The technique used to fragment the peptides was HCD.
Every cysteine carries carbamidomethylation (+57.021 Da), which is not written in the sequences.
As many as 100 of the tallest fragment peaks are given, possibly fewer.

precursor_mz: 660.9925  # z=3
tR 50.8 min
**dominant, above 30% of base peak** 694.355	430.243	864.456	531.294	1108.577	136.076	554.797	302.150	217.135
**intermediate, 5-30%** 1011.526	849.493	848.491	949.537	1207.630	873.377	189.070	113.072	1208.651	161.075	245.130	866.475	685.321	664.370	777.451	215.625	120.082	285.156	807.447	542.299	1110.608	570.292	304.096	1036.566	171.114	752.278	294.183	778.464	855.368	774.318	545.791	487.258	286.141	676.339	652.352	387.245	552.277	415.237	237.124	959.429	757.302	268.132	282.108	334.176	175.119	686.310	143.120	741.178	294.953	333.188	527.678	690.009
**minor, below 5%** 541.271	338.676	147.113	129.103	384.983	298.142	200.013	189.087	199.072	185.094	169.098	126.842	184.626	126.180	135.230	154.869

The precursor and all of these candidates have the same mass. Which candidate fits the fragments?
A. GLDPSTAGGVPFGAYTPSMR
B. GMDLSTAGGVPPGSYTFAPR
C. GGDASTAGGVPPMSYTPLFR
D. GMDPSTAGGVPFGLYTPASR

The answer is D.

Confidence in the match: near certain
Assignments: y6 at 694.355, y4 at 430.243, y8 at 864.456, y5 at 531.294, y10 at 1108.577, Imm-Y at 136.076, y10^2 at 554.797, PFG internal at 302.150, PF-CO internal at 217.135, y9 at 1011.526, y11 at 1207.630, b10 at 873.377, b2 at 189.070, a2 at 161.075, PF internal at 245.130, y4^2 at 215.625, Imm-F at 120.082, AGGV internal at 285.156, y7 at 807.447, b3 at 304.096, GL internal at 171.114, b10-H2O at 855.368, b9 at 774.318, y10-H2O^2 at 545.791, PST internal at 286.141, y6-H2O at 676.339, y13-H2O^2 at 652.352, PFGL internal at 415.237, PST-H2O internal at 268.132, GLY internal at 334.176, y1 at 175.119, GL-CO internal at 143.120, y3 at 333.188, y6-H2O^2 at 338.676, ST internal at 189.087, PS internal at 185.094, PA internal at 169.098